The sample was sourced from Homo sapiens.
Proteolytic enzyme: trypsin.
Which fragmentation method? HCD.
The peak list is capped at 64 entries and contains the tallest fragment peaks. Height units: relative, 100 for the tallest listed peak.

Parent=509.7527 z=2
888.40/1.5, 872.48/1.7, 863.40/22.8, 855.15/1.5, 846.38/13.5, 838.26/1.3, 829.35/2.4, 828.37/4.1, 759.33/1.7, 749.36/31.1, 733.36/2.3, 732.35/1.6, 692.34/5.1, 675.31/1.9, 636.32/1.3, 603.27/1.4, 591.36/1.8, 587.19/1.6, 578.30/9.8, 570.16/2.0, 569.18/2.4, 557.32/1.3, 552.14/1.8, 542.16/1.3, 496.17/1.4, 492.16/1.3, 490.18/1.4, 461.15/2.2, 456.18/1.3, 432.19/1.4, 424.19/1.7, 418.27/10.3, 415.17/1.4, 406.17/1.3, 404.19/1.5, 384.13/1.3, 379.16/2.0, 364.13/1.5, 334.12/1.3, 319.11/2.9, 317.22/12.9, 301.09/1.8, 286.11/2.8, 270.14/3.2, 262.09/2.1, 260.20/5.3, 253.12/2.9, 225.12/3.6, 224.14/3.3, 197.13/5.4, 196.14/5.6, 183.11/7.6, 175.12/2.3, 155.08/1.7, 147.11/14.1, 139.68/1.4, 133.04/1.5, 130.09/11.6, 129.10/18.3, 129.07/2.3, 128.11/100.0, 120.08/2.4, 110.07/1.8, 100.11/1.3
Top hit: [+42.0106]-INGNC[+57.0215]TGIK
Confidence: 99%
Formula: C41H71N13O15S
Calculated monoisotopic mass: 1017.4913 Da
Error: -0.5 ppm
Explained intensity: 75%
Precursor neutral mass: 1017.491 Da
Order taken from the database: none
Fragment annotation: {"128.11": "a1", "749.36": "y7", "863.40": "y8", "129.10": "y1-18", "147.11": "y1", "846.38": "y8-17", "317.22": "y3", "130.09": "y1-17", "418.27": "y4", "578.30": "y5", "260.20": "y2", "692.34": "y6", "270.14": "b2", "319.11": "internal C[+57.0215]TG", "253.12": "b2-17", "286.11": "internal NGN", "675.31": "y6-17", "424.19": "b4-17", "133.04": "immonium C(cam)", "432.19": "internal C[+57.0215]TGI"}